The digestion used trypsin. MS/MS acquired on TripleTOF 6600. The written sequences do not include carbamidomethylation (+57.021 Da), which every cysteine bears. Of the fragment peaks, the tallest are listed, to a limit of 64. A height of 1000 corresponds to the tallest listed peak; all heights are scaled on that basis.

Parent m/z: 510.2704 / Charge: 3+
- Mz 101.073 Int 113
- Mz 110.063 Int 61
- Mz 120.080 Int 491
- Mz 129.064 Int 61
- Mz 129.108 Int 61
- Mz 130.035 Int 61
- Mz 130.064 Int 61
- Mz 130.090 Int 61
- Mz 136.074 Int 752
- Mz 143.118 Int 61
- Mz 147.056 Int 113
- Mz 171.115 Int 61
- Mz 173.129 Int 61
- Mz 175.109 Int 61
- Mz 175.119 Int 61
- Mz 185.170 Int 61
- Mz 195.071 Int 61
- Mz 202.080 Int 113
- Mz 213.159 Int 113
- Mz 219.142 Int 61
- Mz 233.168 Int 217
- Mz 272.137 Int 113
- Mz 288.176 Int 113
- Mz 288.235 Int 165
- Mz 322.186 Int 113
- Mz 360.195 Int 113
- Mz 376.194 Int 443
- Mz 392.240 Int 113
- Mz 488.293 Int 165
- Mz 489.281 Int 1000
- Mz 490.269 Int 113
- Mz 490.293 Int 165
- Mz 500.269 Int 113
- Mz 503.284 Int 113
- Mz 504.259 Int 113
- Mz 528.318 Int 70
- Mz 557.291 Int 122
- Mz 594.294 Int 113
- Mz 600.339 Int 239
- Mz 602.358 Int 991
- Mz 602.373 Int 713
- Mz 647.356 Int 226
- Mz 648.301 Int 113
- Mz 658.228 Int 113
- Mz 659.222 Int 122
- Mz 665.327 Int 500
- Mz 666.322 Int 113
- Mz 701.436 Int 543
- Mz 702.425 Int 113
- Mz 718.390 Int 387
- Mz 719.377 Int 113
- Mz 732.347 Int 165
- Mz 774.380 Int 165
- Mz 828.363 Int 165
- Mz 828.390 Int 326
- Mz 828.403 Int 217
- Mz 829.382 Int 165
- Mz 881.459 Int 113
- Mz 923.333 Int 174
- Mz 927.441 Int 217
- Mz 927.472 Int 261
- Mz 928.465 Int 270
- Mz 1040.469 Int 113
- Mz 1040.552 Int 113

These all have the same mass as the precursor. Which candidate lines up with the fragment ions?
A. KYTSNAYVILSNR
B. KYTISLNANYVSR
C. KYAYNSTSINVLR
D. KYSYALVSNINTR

Answer A: KYTSNAYVILSNR.

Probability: 0.90
Peak annotations: 489.281: y4, 602.358: y5, 136.074: Y immonium, 701.436: y6, 665.327: b6, 376.194: y3, 828.390: b7, 928.465: b8 iso1, 927.472: b8, 490.293: y4 iso1, 829.382: b7 iso1, 202.080: SN internal, 213.159: VI internal, 272.137: y2-NH3, 594.294: b5, 648.301: b6-NH3, 666.322: b6 iso1, 1040.552: b9, 175.119: y1